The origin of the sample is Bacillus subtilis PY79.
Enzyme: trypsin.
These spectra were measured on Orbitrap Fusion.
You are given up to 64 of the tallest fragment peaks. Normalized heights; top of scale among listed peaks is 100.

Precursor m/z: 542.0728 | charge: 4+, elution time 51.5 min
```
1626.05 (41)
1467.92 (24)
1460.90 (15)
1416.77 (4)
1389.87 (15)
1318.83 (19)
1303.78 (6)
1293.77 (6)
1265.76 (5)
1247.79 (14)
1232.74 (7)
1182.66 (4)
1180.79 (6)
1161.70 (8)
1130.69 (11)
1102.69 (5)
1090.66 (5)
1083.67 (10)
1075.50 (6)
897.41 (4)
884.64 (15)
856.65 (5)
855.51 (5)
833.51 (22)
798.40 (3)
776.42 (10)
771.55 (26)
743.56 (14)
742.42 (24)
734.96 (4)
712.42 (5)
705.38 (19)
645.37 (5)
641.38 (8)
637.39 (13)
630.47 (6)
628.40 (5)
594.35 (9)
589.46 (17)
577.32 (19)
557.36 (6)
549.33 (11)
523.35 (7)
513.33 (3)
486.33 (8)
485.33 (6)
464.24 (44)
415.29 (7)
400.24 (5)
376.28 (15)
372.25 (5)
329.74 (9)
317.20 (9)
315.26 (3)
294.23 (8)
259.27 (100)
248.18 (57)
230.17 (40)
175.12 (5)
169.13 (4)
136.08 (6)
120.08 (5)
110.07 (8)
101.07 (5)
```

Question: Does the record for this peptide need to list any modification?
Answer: Yes, report a TMT 6/10/11-plex tag on the N-terminus, oxidation on M2, a TMT 6/10/11-plex tag on K9 and a TMT 6/10/11-plex tag on K14.

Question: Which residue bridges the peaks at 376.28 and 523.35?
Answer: It works out to 147.07, which fits phenylalanine (F) (residue mass 147.07).

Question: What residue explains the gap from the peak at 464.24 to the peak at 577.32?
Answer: Gap 113.08: leucine or isoleucine (L/I), residue mass 113.08.

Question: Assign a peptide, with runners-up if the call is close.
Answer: (tmt)-SM(ox)LQAAAGK(tmt)PVNFK(tmt) (very strong, 99%)

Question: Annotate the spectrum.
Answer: 464.24 b2, 230.17 tag ion, 833.51 y5, 705.38 b4, 1318.83 y8, 577.32 b3, 1389.87 y9, 1460.90 y10, 376.28 y1, 1247.79 y7, 637.39 y3, 549.33 a3, 776.42 b5, 317.20 b1, 641.38 b4-CH4SO, 486.33 int(AGK(tmt)), 523.35 y2, 557.36 int(AAGK(tmt)), 400.24 b2-CH4SO, 120.08 imm F, 101.07 imm Q, 712.42 b5-CH4SO, 513.33 b3-CH4SO